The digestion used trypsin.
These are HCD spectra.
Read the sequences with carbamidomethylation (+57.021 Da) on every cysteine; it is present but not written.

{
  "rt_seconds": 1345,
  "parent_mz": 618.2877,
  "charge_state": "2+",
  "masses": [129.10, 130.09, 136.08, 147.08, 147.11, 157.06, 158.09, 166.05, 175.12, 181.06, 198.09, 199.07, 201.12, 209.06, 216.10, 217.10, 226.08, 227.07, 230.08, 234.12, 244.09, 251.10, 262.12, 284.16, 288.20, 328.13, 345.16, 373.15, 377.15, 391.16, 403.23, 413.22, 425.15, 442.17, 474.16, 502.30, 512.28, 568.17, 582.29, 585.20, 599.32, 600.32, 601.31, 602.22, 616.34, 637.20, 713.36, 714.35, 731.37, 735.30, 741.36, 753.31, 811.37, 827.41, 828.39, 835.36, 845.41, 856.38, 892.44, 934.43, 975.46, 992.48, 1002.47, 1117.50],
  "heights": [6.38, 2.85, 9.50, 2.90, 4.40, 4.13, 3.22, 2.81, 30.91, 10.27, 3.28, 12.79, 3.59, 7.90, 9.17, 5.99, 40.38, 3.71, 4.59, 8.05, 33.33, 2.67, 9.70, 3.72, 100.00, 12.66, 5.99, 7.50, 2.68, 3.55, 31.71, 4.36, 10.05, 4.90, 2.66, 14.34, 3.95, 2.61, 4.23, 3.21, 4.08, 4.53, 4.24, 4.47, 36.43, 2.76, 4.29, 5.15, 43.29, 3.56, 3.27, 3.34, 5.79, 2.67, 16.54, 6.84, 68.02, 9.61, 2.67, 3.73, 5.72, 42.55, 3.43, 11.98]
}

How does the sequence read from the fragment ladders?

The precursor's neutral mass is 1234.561 Da, given m/z 618.2877 and charge 2+.

y series, C-terminal end first, starting from the mass of water plus a proton (19.018):
y1 175.12: +156.10 = R
y2 288.20: +113.08 = L/I
y3 403.23: +115.03 = D
y4 502.30: +99.07 = V
y5 616.34: +114.04 = N
y6 731.37: +115.03 = D
y7 845.41: +114.04 = N
y8 992.48: +147.07 = F
Last y ion to MH+: 243.09 = a gap, perhaps D + Q, or E + N, or G + W

With a proton (1.007) as the starting point, the b ladder from the N-terminus reads:
b2 244.09: +243.08 = a gap, perhaps D + Q, or E + N, or G + W
b3 391.16: +147.07 = F

What the steps support is {243.08}FNDNVDLR; they leave the rest open. L = Leu or Ile.

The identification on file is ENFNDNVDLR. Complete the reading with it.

243.08: EN, 243.086 by calculation
Whole peptide: calculated 1234.558 Da, measured 1234.561.

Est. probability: 0.99
Peak annotations:
y2: 288.20
y7: 845.41
y6: 731.37
y8: 992.48
b2-18: 226.08
y5: 616.34
b2: 244.09
y3: 403.23
y1: 175.12
y7-17: 828.39
y4: 502.30
int NF: 262.12
a2: 216.10
int NF-28: 234.12
b3-18: 373.15
y8-17: 975.46
y6-17: 714.35
int ND: 230.08
y6-18: 713.36
y5-17: 599.32
b2-17: 227.07
b3: 391.16
y1-17: 158.09
int FND: 377.15
y7-18: 827.41